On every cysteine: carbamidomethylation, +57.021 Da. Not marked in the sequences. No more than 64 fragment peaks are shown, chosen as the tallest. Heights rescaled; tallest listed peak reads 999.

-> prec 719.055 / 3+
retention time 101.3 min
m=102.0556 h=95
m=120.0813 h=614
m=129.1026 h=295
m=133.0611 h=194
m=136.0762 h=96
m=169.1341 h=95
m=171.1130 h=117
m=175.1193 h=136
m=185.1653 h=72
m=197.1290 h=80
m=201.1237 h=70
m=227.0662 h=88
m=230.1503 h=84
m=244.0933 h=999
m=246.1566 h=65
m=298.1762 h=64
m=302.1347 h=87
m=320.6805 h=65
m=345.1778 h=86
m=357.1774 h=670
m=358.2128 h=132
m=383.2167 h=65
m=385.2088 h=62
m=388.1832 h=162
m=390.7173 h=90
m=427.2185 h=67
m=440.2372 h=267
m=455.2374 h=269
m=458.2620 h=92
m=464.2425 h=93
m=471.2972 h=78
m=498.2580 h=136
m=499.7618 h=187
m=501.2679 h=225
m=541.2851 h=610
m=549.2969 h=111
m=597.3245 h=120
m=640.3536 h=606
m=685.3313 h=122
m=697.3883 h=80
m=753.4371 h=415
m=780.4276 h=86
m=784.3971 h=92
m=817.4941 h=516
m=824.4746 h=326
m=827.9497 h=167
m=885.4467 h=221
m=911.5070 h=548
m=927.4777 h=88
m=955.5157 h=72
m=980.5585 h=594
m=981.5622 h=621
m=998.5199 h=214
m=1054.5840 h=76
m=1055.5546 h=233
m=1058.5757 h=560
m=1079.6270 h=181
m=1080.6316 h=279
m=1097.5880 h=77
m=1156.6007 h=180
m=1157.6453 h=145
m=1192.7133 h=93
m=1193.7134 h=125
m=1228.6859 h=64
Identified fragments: 102.0556 E immonium, 120.0813 F immonium, 169.1341 int(PV-CO), 171.1130 int(AV), 175.1193 y1+, 197.1290 int(PV), 201.1237 int(VT), 246.1566 y2+, 298.1762 int(PVT), 302.1347 int(TEA), 320.6805 y6++, 383.2167 y3+, 388.1832 b3+, 390.7173 b7-H2O++, 427.2185 int(PVTE), 440.2372 y4+, 455.2374 b8-H2O++, 464.2425 b8++, 498.2580 int(PVTEA), 499.7618 b9++, 501.2679 b4+, 541.2851 y5+, 549.2969 b10++, 597.3245 int(PVTEAV), 640.3536 y6+, 697.3883 b6+, 753.4371 y7+, 780.4276 b7-H2O+, 824.4746 y8+, 827.9497 y16++, 911.5070 y9+, 927.4777 b8+, 998.5199 b9+, 1058.5757 y10+, 1097.5880 b10+, 1157.6453 y11+, 1228.6859 y12+
Candidate peptides:
#1 (carb)-TKDLPVTEAVFSALVTGHAR (prob. 99%)
Chemical formula: C95H155N27O30
Calculated monoisotopic mass: 2154.1433 Da
Intensity explained: 53%
Organism: Homo sapiens
Neutral mass: 2154.143 Da
Probable second peptide in the scan: DQLVYPLLAFTR/2 at m/z 718.40, with 244.0933 b2+, 357.1774 b3+, 817.4941 y7+, 980.5585 y8+, 1079.6270 y9+, 1192.7133 y10+

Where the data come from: The material is from Homo sapiens. Sample conditions: material: bladder tissue; method: LC-MS/MS, Q Exactive HF. The protein sample was treated with trypsin for digestion. Fragmentation technique: HCD.